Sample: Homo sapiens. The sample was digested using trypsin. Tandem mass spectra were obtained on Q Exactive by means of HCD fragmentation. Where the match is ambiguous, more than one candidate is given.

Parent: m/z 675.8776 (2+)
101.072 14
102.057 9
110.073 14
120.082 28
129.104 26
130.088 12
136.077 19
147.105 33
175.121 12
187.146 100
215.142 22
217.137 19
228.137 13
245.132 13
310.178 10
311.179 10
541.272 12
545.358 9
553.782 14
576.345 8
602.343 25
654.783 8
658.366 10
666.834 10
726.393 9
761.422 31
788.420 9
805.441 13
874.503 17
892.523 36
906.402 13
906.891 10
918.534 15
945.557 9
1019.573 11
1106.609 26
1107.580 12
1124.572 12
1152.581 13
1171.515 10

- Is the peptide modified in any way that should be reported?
  Modifications to report: none.

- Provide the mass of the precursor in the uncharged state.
  Neutral mass = 2 × (m/z − 1.00728) = 1349.741 Da.

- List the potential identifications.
  FPSTLQTGTGTLK
Est. probability: 99%
Runners-up: n/a

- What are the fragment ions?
  101.072,imm(Q)
120.082,imm(F)
129.104,y1-H2O
130.088,y1-NH3
217.137,a2
245.132,b2
576.345,y6
602.343,y12²⁺
788.420,y8-NH3
805.441,y8
918.534,y9
1019.573,y10
1106.609,y11

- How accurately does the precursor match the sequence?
  The m/z should be 675.8668 in theory, so the error is +16.0 ppm.

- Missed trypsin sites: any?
  None were missed.